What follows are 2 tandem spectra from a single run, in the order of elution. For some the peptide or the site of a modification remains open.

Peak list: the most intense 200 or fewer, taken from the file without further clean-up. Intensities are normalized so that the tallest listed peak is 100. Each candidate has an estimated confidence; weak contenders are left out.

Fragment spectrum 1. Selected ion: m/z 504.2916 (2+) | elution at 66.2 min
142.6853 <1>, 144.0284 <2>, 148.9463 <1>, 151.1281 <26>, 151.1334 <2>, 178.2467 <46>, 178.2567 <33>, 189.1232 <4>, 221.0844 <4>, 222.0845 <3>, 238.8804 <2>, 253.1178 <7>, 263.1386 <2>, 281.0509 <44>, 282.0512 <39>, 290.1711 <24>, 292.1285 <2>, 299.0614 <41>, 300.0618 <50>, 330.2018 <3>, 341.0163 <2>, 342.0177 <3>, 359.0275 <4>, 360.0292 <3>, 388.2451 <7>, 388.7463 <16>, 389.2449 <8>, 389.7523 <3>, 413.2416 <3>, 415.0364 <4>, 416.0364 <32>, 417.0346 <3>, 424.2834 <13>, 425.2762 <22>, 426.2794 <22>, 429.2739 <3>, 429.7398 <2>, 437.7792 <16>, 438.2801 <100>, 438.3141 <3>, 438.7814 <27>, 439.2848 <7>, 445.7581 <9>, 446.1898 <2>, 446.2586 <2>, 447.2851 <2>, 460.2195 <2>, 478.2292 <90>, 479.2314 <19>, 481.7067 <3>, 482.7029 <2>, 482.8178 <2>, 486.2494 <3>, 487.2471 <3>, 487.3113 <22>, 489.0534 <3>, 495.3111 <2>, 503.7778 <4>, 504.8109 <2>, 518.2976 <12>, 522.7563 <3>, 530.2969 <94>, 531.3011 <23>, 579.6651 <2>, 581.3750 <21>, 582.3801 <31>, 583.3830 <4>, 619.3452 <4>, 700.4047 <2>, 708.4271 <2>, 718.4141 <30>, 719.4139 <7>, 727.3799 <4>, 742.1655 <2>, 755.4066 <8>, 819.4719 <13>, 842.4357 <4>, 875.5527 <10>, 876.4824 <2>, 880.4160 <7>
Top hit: ILYQTVTGL [fairly high]
Elemental formula: C47H78N10O14 | Precursor error: -1.2 ppm
Explained peaks: 189.1232 y2, 290.1711 y3, 518.2976 b4, 619.3452 b5, 700.4047 b6-H2O, 718.4141 b6, 719.4139 b6 isotope, 876.4824 b8

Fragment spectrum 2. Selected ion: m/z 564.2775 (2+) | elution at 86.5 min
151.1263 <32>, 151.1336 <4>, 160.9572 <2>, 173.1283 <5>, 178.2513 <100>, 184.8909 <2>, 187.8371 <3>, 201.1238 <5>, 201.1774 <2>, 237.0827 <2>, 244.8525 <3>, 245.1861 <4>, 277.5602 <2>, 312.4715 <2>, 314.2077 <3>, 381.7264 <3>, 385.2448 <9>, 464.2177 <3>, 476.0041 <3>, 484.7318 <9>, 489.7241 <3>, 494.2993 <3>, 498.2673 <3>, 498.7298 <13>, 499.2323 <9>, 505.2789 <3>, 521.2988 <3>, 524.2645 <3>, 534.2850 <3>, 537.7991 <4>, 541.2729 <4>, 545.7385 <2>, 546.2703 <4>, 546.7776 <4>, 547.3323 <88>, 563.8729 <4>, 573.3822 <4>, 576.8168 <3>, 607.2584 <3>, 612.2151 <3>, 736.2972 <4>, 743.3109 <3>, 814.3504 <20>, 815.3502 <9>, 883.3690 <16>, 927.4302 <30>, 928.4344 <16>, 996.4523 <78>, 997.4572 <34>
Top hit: unassigned

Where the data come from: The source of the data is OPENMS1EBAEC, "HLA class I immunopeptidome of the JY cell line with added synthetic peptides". The biological source of the sample is Homo sapiens. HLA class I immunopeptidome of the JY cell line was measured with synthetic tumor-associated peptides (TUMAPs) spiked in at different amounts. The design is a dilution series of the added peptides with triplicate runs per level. The sample: strain: JY cell line. Measurement was carried out with no protease digestion. Fragmented using CID.